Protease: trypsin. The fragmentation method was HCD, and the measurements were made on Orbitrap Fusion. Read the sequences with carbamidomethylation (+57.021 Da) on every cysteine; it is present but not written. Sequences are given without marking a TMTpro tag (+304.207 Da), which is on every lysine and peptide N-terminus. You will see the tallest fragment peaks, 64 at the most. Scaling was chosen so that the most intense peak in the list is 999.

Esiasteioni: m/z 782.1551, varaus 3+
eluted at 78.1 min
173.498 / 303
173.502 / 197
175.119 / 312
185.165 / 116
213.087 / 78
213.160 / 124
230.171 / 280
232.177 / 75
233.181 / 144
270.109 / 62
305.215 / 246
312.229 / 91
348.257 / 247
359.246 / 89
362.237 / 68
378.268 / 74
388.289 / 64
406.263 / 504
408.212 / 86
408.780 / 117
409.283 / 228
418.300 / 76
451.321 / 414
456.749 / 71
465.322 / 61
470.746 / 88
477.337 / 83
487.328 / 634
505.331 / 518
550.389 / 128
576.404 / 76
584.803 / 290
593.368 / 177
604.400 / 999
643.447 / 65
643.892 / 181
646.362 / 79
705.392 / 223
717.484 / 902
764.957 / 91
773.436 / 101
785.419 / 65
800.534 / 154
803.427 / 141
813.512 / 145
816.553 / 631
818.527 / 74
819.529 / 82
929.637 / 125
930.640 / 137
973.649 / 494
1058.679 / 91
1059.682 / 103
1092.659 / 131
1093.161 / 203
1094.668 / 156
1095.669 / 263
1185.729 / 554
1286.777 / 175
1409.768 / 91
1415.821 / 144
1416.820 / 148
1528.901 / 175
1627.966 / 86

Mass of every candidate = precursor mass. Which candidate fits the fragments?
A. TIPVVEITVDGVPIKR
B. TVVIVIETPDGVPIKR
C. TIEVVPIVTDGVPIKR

Candidate B. Counting the matched b and y ions gives 5 for A, 19 for B and 5 for C.

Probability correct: 99%
Ion assignments: 175.119 y1, 409.283 y4^2+, 973.649 y6, 487.328 y6^2+, 1185.729 y8, 593.368 y8^2+, 1286.777 y9, 643.892 y9^2+, 1415.821 y10, 1528.901 y11, 764.957 y11^2+, 1627.966 y12, 406.263 b1, 505.331 b2, 604.400 b3, 717.484 b4, 816.553 b5, 929.637 b6, 1058.679 b7, 800.534 y4-NH3, 378.268 a1, 477.337 a2, 576.404 a3, 185.165 int(VI-CO), 213.087 int(PD), 213.160 int(VI), 270.109 int(PDG), 312.229 int(VVI), 643.447 int(PIK), 305.215 whole tag, 930.640 b6 isotope, 1059.682 b7 isotope, 1416.820 y10 isotope